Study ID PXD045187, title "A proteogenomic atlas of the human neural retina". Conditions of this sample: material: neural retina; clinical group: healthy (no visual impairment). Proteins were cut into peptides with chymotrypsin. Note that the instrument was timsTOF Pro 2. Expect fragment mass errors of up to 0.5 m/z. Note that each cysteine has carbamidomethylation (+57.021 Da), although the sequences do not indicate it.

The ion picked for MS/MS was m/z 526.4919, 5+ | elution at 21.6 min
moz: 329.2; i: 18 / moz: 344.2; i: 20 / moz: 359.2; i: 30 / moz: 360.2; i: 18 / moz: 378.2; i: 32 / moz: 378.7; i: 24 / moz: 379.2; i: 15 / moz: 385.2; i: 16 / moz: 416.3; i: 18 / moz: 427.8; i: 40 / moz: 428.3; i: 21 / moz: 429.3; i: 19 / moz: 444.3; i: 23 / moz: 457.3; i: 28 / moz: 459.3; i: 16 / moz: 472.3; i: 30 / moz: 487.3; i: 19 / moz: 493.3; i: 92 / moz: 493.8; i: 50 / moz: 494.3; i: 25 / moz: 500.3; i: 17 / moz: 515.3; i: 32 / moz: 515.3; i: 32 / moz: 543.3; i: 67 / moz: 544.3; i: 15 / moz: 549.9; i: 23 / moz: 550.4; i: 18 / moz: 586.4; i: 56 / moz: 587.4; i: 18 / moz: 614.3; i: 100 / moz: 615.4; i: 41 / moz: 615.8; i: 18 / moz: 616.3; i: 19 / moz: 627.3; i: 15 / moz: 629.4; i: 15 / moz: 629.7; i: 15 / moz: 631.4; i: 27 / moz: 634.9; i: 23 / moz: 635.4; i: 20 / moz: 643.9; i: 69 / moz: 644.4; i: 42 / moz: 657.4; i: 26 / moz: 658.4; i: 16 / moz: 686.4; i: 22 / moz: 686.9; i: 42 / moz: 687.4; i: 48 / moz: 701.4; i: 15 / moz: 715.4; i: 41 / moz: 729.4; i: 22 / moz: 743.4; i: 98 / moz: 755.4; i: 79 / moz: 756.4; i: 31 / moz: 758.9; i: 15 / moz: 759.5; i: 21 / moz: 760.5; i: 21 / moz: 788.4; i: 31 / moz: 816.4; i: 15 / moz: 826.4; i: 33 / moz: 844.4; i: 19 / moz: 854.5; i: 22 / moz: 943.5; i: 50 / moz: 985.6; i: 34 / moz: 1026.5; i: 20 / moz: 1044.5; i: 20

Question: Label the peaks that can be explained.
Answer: 359.2 (y3), 416.3 (y4), 544.3 (y5), 631.4 (y6), 759.5 (y7), 985.6 (y9), 493.3 (y9++), 549.9 (y10++), 629.7 (y18+++), 385.2 (b3), 472.3 (b4), 543.3 (b5), 614.3 (b6), 743.4 (b7), 844.4 (b8), 1044.5 (b10), 643.9 (b13++), 826.4 (b8-H2O), 1026.5 (b10-H2O), 634.9 (b13-H2O++), 444.3 (a4), 816.4 (a8), 943.5 (b9 or y18++)

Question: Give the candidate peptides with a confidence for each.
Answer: VERSAAETVTKGGIMLPEKSQGKVL - 99%